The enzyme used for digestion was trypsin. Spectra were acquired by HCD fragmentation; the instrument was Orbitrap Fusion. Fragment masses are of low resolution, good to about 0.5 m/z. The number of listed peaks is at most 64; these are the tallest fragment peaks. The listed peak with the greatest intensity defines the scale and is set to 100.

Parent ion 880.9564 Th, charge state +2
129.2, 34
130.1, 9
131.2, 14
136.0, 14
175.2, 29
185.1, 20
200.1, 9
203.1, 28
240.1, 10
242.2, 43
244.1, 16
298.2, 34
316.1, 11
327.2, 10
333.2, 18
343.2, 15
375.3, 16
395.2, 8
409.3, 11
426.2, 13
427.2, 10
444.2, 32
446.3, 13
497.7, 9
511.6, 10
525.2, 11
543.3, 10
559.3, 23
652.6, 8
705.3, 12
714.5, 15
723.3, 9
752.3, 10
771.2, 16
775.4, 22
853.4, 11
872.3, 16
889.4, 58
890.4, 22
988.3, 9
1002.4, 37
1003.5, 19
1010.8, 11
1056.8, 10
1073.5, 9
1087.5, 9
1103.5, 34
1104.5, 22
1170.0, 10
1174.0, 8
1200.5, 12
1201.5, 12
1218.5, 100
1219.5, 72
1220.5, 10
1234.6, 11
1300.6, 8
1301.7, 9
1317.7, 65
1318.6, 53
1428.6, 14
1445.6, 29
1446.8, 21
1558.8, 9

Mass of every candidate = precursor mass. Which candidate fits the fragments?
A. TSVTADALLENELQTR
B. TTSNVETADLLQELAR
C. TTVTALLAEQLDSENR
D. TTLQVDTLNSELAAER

Choice D (TTLQVDTLNSELAAER). b and y ions matched in the spectrum: 5 for A, 3 for B, 4 for C and 19 for D.

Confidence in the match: very high
Fragment assignments: y(11) = 1218.5, y(11) M+1 = 1219.5, y(12) = 1317.7, y(8) = 889.4, y(12) M+1 = 1318.6, y(9) = 1002.4, y(10) = 1103.5, b(3)-18 = 298.2, b(4) = 444.2, y(13) = 1445.6, y(1) or a(2) = 175.2, b(2) = 203.1, y(5) = 559.3, y(8) M+1 = 890.4, y(7) = 775.4, y(10) M+1 = 1104.5, y(13) M+1 = 1446.8, b(2)-18 = 185.1, y(9) M+1 = 1003.5, y(3) = 375.3, y(13)-18^2+ = 714.5, y(13)-17 = 1428.6, y(4) = 446.3, b(4)-18 = 426.2, b(5)-18 = 525.2, b(3) = 316.1, b(5) = 543.3, b(10) = 1073.5, y(14) = 1558.8, y(13)^2+ = 723.3, y(12)-17 = 1300.6